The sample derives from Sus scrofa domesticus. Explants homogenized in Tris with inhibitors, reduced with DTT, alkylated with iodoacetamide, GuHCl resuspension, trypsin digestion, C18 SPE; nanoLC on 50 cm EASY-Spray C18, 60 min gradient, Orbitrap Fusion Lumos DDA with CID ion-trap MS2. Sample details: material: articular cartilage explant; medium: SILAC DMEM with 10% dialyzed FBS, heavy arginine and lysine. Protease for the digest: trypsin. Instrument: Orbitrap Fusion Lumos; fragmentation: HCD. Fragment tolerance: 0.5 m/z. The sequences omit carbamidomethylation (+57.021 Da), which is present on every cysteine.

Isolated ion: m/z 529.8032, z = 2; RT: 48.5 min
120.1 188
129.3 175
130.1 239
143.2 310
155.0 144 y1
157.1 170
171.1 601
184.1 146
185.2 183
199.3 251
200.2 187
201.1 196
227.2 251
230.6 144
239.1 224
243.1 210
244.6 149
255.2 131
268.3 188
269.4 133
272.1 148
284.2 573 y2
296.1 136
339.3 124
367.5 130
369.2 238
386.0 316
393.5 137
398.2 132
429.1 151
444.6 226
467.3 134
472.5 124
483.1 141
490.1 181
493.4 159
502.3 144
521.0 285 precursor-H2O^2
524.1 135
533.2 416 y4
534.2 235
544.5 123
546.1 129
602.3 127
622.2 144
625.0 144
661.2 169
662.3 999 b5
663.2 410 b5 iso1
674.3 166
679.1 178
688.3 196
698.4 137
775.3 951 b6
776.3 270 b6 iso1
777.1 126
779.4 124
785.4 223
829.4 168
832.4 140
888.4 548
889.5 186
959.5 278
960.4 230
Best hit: QACR(+10)K(+8)IEK(+8), tentative
Observed mass: 1057.592 Da